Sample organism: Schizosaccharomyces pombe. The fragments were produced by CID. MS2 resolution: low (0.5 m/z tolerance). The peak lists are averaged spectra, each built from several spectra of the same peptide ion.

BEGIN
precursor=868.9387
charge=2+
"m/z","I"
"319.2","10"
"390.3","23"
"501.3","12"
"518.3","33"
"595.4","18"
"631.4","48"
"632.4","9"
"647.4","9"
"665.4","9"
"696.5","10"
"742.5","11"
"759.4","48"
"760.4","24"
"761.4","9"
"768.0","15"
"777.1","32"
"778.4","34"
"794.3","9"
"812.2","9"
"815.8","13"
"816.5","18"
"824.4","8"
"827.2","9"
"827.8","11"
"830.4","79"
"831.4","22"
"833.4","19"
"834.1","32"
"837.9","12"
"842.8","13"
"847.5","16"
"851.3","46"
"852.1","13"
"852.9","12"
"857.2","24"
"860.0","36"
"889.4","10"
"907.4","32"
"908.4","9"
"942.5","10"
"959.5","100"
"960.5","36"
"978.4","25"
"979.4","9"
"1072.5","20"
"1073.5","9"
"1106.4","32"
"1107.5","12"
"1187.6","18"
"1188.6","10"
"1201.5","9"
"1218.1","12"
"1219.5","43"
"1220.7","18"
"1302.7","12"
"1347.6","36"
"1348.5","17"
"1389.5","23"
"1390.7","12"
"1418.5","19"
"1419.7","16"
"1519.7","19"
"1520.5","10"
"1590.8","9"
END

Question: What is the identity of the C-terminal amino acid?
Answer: K = lysine.

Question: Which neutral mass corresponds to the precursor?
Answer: 1735.863 Da, the result of (m/z minus 1.00728) times 2.

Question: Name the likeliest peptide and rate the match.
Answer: ALYSDDIEAQIQATAK
Est. probability: 0.99
Other possibilities: nothing close

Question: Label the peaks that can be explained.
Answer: 319.2 = y3; 390.3 = y4; 518.3 = y5; 631.4 = y6; 759.4 = y7; 830.4 = y8; 959.5 = y9; 1072.5 = y10; 1187.6 = y11; 1302.7 = y12; 1389.5 = y13; 777.1 = y14(2+); 833.4 = y15(2+); 778.4 = b7; 907.4 = b8; 978.4 = b9; 1106.4 = b10; 1219.5 = b11; 1347.6 = b12; 1418.5 = b13; 1519.7 = b14; 1590.8 = b15; 501.3 = y5-NH3; 942.5 = y9-NH3; 768.0 = y14-H2O(2+); 889.4 = b8-H2O; 1201.5 = b11-H2O; 860.0 = p-H2O(2+); 632.4 = y6 13C; 831.4 = y8 13C; 908.4 = b8 13C; 960.5 = y9 13C; 979.4 = b9 13C; 1073.5 = y10 13C; 1107.5 = b10 13C; 1188.6 = y11 13C; 1220.7 = b11 13C; 1348.5 = b12 13C; 1390.7 = y13 13C; 1419.7 = b13 13C; 1520.5 = b14 13C

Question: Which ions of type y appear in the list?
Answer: y3, y4, y5, y6, y7, y8, y9, y10, y11, y12, y13, y14 and y15.

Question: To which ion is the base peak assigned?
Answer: m/z 959.5 represents y9, namely the last 9 residues (EAQIQATAK), charge 1+.

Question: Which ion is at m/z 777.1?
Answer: The annotation at m/z 777.1 is y14(2+), which stands for the last 14 residues (YSDDIEAQIQATAK), charge 2+.